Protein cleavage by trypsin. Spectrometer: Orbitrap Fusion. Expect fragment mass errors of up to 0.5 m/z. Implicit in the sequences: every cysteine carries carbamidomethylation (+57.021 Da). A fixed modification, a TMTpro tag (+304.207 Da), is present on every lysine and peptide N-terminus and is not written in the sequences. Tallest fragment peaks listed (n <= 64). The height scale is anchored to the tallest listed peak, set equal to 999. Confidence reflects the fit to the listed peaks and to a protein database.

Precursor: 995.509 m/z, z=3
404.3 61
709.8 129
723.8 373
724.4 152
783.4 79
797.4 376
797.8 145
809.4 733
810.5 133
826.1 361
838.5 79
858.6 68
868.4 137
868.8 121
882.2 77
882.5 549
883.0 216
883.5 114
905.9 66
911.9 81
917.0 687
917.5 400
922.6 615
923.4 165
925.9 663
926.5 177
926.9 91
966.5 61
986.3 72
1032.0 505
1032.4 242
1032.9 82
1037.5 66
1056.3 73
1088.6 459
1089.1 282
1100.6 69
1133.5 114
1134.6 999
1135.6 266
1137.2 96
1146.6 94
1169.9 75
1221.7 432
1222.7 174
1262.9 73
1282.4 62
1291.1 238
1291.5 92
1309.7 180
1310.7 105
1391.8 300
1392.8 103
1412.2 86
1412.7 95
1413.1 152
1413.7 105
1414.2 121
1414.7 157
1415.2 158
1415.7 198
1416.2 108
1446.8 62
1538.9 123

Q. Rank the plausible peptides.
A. VGPNSVQCYHFGLSPDLPTCK (confidence 0.99)

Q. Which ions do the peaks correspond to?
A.
- 1134.6: y7
- 809.4: y4
- 917.0: b14-18^2+
- 925.9: b14^2+
- 922.6: y5
- 882.5: b13^2+
- 1032.0: b16^2+
- 1088.6: b17^2+
- 1221.7: y8
- 797.4: b11^2+
- 723.8: b10^2+
- 826.1: b12^2+
- 1391.8: y10
- 1135.6: y7 iso1
- 1291.1: y20^2+
- 1309.7: b9
- 1222.7: y8 iso1
- 923.4: y5 iso1
- 810.5: y4 iso1
- 709.8: y15^3+
- 1538.9: y11
- 1310.7: b9 iso1
- 1392.8: y10 iso1
- 1137.2: b18^2+
- 1146.6: b8
- 838.5: y12^2+
- 1262.9: y19^2+
- 858.6: b6
- 1037.5: y6
- 1446.8: b10
- 404.3: b1